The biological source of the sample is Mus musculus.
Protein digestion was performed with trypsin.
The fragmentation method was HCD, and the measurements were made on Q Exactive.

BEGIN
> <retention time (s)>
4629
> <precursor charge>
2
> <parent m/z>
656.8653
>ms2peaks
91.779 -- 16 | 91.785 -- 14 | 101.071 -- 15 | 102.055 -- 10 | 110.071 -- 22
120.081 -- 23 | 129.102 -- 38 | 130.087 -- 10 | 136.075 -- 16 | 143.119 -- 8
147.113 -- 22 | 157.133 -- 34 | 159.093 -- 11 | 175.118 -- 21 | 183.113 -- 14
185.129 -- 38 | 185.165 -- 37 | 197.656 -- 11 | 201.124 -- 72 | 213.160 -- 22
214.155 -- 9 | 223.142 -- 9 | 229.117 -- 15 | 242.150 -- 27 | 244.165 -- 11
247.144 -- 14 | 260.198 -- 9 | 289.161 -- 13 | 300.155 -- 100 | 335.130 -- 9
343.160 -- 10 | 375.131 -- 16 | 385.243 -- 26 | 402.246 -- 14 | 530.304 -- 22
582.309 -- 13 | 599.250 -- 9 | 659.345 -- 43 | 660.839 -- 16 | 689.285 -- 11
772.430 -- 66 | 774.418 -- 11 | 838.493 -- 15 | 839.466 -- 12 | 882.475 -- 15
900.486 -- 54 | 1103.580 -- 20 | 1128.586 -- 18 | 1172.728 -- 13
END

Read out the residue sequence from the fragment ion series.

With m/z 656.8653 and charge 2+, the precursor has a neutral mass of 1311.716 Da.

y series, read from the C-terminus, beginning at water plus a proton (19.018):
y1 175.118: +156.100 = R
y2 289.161: +114.043 = N
y3 402.246: +113.085 = L/I
y4 530.304: +128.058 = Q
y5 659.345: +129.041 = E
y6 772.430: +113.085 = L/I
y7 900.486: +128.056 = Q
y9 1128.586: +228.100 = a gap that could be D + L/I, or E + V, or M + P, or N + N
MH+ minus the last y ion: 184.14 = a gap that could be A + L/I

Reading from the N-terminal end, the b series starts at a proton (1.007):
b2 185.129: +184.122 = a gap that could be A + L/I
b3 300.155: +115.026 = D

From b 300.155, y 900.486 and the neutral mass: 113.09 = L/I

Partial sequence: <184.122>DLQLEQLNR. L = Leu or Ile.

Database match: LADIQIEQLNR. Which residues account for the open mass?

LA weighs 184.121, for the gap of 184.122.
Peptide mass: 1311.715 Da (calculated).

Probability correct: 99%
Matched peaks:
y1 +R 175.118
y2 +N 289.161
y3 +L 402.246
y4 +Q 530.304
y5 +E 659.345
y6 +I 772.430
y7 +Q 900.486
y9 +DI 1128.586
b2 +LA 185.129
b3 +D 300.155
y7-18 882.475
a2 157.133
int(DI-28) 201.124
int(IQ-28) 214.155
int(DI) 229.117
int(IQ) 242.150
Q immonium 101.071
E immonium 102.055